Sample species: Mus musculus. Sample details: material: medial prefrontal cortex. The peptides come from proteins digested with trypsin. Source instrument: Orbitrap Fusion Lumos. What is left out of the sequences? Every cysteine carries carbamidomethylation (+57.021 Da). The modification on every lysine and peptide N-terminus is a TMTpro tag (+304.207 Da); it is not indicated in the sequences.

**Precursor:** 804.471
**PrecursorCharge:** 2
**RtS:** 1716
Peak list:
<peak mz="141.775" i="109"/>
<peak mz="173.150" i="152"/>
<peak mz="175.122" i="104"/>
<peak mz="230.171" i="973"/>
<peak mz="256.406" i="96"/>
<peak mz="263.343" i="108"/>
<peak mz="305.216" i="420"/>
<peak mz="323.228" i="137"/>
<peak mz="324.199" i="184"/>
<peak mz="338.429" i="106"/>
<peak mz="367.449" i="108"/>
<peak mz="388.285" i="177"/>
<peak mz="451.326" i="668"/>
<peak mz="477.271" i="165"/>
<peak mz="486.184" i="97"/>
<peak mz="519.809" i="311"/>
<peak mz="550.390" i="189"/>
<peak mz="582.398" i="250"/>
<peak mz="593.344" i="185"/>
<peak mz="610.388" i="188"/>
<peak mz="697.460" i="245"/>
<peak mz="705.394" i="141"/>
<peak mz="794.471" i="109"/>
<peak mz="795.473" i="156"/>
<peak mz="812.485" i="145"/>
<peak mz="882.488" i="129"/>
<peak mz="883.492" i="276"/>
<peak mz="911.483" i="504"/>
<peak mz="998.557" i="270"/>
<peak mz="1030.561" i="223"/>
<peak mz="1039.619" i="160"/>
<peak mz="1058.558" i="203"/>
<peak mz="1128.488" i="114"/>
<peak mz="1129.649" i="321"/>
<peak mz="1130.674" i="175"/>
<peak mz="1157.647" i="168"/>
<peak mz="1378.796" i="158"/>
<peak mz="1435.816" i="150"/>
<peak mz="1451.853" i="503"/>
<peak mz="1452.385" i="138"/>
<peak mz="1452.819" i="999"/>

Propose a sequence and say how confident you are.
YTNIDFVK (firm, 99%)

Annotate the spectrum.
451.326 → y1
911.483 → b5
305.216 → intact tag
883.492 → a5
697.460 → y3
1030.561 → a6
1058.558 → b6
550.390 → y2
1039.619 → y6
795.473 → p-H2O 2+
812.485 → y4
794.471 → y4-H2O

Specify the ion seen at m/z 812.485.
m/z 812.485, ion y4, the last 4 residues (DFVK), charge 1+.